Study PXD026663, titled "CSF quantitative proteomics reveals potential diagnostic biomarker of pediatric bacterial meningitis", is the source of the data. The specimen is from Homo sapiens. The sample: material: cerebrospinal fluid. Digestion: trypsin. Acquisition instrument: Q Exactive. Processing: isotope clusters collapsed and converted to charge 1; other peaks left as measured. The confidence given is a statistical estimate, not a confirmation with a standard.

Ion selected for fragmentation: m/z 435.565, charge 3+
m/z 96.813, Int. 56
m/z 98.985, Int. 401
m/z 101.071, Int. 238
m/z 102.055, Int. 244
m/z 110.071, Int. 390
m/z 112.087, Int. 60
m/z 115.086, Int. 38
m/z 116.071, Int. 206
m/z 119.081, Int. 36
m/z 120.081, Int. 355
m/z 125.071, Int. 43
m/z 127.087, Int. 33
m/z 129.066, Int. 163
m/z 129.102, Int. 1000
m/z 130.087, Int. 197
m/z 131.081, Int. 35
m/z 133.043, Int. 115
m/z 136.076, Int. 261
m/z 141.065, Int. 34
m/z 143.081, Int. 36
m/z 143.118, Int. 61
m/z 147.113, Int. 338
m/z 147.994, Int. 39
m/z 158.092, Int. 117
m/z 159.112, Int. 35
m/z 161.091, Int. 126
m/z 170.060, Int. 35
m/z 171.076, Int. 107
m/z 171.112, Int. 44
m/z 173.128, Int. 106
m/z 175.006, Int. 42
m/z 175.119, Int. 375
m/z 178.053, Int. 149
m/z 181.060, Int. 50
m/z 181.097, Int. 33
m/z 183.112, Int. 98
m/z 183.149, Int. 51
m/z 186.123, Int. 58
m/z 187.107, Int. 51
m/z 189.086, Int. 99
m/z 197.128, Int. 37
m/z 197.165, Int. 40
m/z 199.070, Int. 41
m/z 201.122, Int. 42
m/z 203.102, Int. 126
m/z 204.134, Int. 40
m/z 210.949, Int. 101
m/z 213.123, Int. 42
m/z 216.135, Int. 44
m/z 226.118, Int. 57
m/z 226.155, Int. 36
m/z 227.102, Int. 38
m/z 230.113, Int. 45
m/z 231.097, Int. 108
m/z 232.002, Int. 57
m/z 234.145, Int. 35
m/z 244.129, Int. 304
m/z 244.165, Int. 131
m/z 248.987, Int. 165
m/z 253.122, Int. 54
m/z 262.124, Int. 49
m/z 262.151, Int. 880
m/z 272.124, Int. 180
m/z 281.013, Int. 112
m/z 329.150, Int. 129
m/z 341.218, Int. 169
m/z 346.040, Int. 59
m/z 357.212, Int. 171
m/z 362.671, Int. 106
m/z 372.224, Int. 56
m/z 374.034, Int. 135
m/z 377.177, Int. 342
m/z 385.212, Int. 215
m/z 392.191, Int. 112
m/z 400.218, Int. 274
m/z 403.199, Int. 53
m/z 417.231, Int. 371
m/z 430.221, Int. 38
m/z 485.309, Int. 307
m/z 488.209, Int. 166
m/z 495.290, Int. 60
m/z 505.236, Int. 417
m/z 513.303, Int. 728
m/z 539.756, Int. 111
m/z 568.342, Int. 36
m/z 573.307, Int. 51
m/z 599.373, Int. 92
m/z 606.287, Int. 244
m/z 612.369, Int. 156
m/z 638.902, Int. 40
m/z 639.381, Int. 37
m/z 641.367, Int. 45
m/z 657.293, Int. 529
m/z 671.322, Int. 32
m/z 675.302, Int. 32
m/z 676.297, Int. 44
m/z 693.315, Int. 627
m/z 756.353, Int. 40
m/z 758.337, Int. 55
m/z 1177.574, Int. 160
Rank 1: KDGVLVSTQDSR [99%]
PTMs: none
Molecular formula: C53H93N17O21
Bond coverage: 9 of 11
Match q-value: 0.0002
From protein: Roundabout homolog 1 (ROBO1, Q9Y6N7)
Position in protein: 490-501
Taxon: Homo sapiens
Peak labels: 262.151 -> y2, 513.303 -> b5, 693.315 -> y6, 505.236 -> y4, 175.119 -> y1, 377.177 -> y3, 485.309 -> a5, 244.129 -> b2, 400.218 -> b4, 606.287 -> y5, 101.071 -> immonium Q, 272.124 -> int. DGV, 488.209 -> y4-NH3, 612.369 -> b6, 158.092 -> y1-NH3, 112.087 -> immonium R-NH3, 495.290 -> b5-H2O, 226.118 -> b2-H2O, 372.224 -> a4, 253.122 -> y4++, 216.135 -> a2, 227.102 -> b2-NH3, 675.302 -> y6-H2O